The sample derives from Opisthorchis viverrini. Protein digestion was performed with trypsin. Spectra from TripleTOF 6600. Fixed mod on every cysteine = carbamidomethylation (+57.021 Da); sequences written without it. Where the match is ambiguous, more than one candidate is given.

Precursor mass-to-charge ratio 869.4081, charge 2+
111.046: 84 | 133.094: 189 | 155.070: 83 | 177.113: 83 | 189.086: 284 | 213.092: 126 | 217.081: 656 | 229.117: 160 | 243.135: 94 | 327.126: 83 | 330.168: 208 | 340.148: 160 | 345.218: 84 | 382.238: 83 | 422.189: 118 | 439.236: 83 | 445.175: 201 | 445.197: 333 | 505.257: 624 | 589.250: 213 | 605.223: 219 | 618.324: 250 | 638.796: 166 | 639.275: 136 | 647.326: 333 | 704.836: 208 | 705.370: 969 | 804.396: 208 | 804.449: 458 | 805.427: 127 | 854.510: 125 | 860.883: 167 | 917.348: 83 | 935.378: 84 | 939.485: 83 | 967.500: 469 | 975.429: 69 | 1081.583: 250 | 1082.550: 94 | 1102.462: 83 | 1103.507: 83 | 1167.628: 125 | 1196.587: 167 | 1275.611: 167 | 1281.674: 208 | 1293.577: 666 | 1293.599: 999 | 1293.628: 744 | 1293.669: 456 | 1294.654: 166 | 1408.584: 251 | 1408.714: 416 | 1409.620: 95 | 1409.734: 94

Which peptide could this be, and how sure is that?
SEIDPDNYVSICGLR (99%)

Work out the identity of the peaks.
m/z 345.218: y3 +GLR
m/z 505.257: y4 +C
m/z 705.370: y6 +SI
m/z 804.449: y7 +V
m/z 967.500: y8 +Y
m/z 1196.587: y10 +DN
m/z 1293.628: y11 +P
m/z 647.326: y11 2+
m/z 704.836: y12 2+ +D
m/z 217.081: b2 +SE
m/z 330.168: b3 +I
m/z 445.197: b4 +D
m/z 1275.611: y11-H2O
m/z 638.796: y11-NH3 2+
m/z 639.275: b6-H2O
m/z 917.348: b8-NH3
m/z 1102.462: b10-H2O
m/z 189.086: a2
m/z 860.883: p-NH3 2+
m/z 229.117: internal ID
m/z 243.135: internal EI

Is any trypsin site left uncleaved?
No missed cleavages.

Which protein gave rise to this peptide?
Phospholipase (T265_05014, A0A074ZXN8), residues 1045 to 1059; it is shared, with other genes numbering 1.

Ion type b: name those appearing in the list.
b2, b3 and b4.